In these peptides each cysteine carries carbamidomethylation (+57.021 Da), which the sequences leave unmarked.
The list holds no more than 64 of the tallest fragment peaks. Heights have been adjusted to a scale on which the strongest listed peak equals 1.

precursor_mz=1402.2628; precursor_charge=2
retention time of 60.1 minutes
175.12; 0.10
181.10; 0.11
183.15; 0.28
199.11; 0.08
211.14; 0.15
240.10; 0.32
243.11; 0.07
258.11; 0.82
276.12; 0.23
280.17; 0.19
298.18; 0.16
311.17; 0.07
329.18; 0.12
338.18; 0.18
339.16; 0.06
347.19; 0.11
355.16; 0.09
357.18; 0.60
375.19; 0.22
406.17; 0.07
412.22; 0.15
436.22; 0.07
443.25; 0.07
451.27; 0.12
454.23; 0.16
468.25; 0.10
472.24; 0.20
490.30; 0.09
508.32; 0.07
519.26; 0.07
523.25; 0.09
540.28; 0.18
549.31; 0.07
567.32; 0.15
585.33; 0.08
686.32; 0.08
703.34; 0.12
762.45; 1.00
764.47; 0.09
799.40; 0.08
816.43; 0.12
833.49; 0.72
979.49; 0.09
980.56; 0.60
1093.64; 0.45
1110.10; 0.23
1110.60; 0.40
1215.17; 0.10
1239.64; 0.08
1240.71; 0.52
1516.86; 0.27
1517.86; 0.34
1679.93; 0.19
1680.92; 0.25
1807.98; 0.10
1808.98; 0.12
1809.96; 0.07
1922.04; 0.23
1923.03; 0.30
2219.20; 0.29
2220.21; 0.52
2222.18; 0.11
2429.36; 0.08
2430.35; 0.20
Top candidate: SSTVPIPTVNQYLYFLFAPTLIYR
Conf.: confident, 99%
Modified residues: none
Molecular formula: C136H203N29O35
Precursor error: +4.1 ppm
Share of listed intensity explained: 84%
Cleavages seen: 16 of 23
From protein: Sterol O-acyltransferase 1 (SOAT1, P35610)
Location: 286-309
Organism: Homo sapiens
Observed mass: 2802.511 Da
Fragment annotation:
175.12: y1
181.10: int(PT-H2O)
183.15: int(PI-CO)
199.11: int(PT)
211.14: int(PI)
243.11: int(NQ)
258.11: b3-H2O
276.12: b3
280.17: int(TVP-H2O)
298.18: int(TVP)
338.18: y2
347.19: a4
357.18: b4-H2O
375.19: b4
406.17: int(NQY)
412.22: int(PTVN)
451.27: y3
454.23: b5-H2O
472.24: b5
508.32: int(PIPTV)
519.26: int(NQYL)
540.28: int(PTVNQ)
567.32: b6-H2O
585.33: b6
703.34: int(PTVNQY)
762.45: y6
833.49: y7
980.56: y8
1093.64: y9
1110.10: y18^2
1110.60: y18^2 13C
1215.17: y20^2
1240.71: y10
1516.86: y12
1517.86: y12 13C
1679.93: y13
1680.92: y13 13C
1807.98: y14
1808.98: y14 13C
1922.04: y15
1923.03: y15 13C
2219.20: y18
2220.21: y18 13C

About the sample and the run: The sample derives from Homo sapiens. Proteins were cut into peptides with trypsin. Fragmented by HCD.